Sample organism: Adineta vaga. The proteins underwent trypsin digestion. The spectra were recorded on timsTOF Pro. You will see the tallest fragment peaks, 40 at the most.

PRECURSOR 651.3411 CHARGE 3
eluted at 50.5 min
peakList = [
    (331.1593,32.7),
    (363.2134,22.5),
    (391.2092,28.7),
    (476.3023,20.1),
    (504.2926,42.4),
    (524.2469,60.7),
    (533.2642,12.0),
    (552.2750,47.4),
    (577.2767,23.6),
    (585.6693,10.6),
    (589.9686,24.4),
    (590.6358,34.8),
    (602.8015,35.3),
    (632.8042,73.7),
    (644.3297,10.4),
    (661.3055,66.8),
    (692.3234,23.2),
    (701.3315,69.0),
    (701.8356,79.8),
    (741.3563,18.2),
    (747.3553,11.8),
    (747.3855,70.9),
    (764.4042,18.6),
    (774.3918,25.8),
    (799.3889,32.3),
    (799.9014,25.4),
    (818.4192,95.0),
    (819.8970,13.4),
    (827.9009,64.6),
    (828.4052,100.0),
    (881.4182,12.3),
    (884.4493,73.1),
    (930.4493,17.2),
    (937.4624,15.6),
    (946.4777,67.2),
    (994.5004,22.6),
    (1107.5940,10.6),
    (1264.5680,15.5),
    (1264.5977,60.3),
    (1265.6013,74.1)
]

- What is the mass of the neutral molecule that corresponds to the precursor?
  1951.001 Da, calculated as (m/z − 1.00728) × 3.

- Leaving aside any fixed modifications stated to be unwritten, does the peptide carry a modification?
  No modifications to list.

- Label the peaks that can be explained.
  524.25 y4
661.31 y5 +H
331.16 y5++
774.39 y6 +L
937.46 y7 +Y
1264.60 y10 +PTE
632.80 y10++
701.33 y11++ +H
799.39 y13++ +PV
827.90 y14++ +G
552.28 y14+++
884.45 y15++ +I
589.97 y15+++
692.32 y11-H2O++
391.21 int GPVH
577.28 int YLHY
741.36 int PTEYLH
701.84 y11++ iso1
828.41 y14++ iso1
1265.60 y10 iso1

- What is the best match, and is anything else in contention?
  ALIGPVHPTEYLHYEGR
Probability correct: 0.99